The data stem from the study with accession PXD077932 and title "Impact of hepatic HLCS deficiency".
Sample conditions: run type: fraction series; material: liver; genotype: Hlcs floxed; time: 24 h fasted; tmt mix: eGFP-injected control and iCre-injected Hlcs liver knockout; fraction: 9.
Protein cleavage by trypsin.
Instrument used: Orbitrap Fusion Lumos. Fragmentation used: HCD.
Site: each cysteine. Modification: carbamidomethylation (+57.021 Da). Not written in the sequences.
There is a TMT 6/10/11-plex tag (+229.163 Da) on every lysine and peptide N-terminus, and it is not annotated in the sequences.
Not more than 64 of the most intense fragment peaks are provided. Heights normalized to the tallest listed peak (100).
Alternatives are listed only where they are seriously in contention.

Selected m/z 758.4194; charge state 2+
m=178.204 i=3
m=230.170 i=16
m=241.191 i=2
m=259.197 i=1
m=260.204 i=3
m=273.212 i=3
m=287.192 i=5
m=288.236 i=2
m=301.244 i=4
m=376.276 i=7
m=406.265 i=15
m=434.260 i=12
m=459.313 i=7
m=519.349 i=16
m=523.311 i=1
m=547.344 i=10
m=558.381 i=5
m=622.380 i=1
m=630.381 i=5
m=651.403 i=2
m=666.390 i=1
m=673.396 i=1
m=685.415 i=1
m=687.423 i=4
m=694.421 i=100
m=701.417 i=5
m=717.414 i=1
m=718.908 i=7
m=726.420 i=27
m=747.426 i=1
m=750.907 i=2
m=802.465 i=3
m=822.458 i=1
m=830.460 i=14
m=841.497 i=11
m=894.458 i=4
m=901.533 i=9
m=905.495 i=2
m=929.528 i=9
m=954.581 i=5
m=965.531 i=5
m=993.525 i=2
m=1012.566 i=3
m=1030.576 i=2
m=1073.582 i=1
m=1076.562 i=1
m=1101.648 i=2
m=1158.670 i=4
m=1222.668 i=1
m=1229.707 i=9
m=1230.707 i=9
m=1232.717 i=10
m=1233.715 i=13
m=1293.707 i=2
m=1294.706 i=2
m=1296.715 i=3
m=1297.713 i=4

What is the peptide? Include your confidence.
* GFIM(+15.99)AEVM(+15.99)K	secure

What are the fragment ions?
376.28: y1
523.31: y2
622.38: y3
822.46: y5
287.19: b1
434.26: b2
547.34: b3
894.46: b6
993.53: b7
459.31: y2-CH4SO
558.38: y3-CH4SO
687.42: y4-CH4SO
905.50: y6-CH4SO
630.38: b4-CH4SO
701.42: b5-CH4SO
830.46: b6-CH4SO
929.53: b7-CH4SO
1076.56: b8-CH4SO
259.20: a1
406.27: a2
519.35: a3
965.53: a7
726.42: parent-CH4SO 2+
230.17: whole tag

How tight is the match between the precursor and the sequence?
The calculated m/z is 758.4194, so the error is 0.0 ppm.

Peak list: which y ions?
y1, y2, y3 and y5.

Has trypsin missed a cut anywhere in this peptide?
None were missed.